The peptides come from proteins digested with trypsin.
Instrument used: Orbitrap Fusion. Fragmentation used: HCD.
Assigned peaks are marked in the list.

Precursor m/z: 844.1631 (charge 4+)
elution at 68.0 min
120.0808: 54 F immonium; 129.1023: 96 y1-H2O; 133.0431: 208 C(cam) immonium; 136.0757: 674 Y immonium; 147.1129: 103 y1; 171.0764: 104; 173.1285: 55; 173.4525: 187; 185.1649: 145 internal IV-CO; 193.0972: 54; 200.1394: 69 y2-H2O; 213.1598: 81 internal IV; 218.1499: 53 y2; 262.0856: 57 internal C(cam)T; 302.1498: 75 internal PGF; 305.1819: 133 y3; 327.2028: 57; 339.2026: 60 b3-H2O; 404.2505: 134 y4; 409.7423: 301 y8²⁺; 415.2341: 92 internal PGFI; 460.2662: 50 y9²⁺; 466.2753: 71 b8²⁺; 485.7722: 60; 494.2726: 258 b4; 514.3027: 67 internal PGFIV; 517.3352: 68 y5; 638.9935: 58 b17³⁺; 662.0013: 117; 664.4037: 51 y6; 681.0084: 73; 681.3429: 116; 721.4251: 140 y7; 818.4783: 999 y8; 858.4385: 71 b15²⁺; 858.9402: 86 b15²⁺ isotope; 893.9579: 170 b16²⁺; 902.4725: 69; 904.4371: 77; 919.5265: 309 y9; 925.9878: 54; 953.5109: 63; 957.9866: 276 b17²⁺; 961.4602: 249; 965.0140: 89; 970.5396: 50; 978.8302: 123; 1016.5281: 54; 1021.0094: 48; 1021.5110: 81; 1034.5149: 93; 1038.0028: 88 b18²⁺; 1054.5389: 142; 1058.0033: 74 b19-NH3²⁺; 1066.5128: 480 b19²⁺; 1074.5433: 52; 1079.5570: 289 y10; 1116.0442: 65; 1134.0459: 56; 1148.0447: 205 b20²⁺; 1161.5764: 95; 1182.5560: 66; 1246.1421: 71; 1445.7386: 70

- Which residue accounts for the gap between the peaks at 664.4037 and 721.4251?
  Observed difference: 57.0214. Matching residue: glycine (G). Residue mass: 57.0215.

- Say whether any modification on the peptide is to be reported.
  Modified: yes (oxidation on M11, carbamidomethylation on C18 and carbamidomethylation on C21).

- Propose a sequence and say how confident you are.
  - DKLHPLQVSWM(ox)VHGAAQC(cam)GYC(cam)TPGFIVSAK, 98%

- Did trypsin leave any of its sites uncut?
  1 left uncut: after K2.

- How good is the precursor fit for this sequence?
  The theoretical value, m/z 844.1624, yields a relative error of +0.8 ppm.